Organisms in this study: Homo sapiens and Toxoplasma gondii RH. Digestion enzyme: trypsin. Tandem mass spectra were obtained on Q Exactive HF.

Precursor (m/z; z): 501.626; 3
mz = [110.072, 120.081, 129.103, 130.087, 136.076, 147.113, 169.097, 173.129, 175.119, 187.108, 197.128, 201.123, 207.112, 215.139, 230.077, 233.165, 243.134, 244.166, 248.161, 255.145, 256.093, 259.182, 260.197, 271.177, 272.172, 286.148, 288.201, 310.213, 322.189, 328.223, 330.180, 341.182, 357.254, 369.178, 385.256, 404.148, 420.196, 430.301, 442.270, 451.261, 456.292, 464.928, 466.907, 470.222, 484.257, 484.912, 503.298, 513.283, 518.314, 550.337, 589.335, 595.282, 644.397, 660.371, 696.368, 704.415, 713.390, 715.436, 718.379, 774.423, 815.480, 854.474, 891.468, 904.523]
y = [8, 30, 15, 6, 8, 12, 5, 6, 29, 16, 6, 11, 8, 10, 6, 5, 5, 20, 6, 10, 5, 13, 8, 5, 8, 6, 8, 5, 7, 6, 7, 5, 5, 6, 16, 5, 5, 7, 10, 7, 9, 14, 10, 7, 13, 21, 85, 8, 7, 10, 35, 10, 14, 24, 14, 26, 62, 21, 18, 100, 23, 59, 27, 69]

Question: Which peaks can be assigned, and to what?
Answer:
* 589.335 = b5
* 120.081 = immonium F
* 660.371 = b6
* 715.436 = y7
* 244.166 = y2
* 129.103 = y1-H2O
* 644.397 = y6
* 147.113 = y1
* 442.270 = b4
* 130.087 = y1-NH3
* 357.254 = y3

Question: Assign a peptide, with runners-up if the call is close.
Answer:
1. KAELFAQASSLLPK, 0.99